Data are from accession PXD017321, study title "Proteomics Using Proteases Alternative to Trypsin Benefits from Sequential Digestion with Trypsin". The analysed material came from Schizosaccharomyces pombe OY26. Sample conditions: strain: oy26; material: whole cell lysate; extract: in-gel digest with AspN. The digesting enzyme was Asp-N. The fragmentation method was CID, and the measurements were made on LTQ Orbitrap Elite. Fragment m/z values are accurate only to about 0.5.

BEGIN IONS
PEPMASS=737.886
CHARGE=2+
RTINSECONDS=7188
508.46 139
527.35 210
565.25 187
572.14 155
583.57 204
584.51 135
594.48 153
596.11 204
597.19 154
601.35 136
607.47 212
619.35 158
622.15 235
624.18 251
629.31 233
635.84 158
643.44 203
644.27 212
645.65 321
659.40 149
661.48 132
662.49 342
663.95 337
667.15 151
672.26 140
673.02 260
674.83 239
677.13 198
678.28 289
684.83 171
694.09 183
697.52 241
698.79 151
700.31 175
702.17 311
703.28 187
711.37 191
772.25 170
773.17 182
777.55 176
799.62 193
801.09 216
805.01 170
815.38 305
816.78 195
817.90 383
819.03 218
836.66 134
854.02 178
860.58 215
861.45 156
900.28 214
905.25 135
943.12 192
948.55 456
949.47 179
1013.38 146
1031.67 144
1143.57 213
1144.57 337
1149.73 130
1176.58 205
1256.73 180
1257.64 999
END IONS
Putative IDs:
* DALQVSEASEIISL [probable]
Modifications: none | Molecular formula: C63H107N15O25 | Calculated mass: 1473.7563 Da | Share of listed intensity explained: 11% | Cleavages seen: 4 of 13 | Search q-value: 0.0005 | Organism: Schizosaccharomyces pombe | Precursor neutral mass: 1473.757 Da
Annotation: b5 (527.35), y6-H2O (643.44), y6 (661.48), y9 (948.55), y9 M+1 (949.47), b11 (1143.57), b12 (1256.73)